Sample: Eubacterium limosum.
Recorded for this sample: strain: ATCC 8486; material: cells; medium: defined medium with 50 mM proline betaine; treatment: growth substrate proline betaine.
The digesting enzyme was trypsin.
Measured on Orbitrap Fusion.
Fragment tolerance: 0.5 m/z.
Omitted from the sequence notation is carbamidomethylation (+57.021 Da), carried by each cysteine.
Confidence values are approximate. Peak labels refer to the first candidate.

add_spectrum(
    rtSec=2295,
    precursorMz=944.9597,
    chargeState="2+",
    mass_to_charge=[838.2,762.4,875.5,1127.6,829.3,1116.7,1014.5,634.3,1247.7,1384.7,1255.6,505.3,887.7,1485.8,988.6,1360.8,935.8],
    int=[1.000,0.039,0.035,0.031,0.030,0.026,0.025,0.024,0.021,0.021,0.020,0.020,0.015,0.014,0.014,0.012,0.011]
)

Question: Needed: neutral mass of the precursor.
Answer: Evaluating 2 × (m/z − 1.00728) gives 1887.905 Da.

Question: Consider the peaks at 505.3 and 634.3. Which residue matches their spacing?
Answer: For a gap of 129.0, the match is glutamate (E), with residue mass 129.0.

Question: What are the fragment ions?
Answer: 505.3: y4, 634.3: y5, 762.4: y6, 838.2: y14^2, 875.5: y7, 988.6: y8, 1014.5: b9, 1116.7: y9, 1127.6: b10, 1247.7: y10, 1255.6: b11, 1384.7: b12, 1485.8: b13

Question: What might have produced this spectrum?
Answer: DVPGCLMQILQETQEK (prob. 0.99)

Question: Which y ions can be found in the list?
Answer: y4, y5, y6, y7, y8, y9, y10 and y14.

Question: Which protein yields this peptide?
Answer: NADH-quinone oxidoreductase subunit E (B2M23_11915, A0AAC9QV83), residues 33 to 48 (other genes whose proteins hold it: 1).

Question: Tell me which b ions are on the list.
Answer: b9, b10, b11, b12 and b13.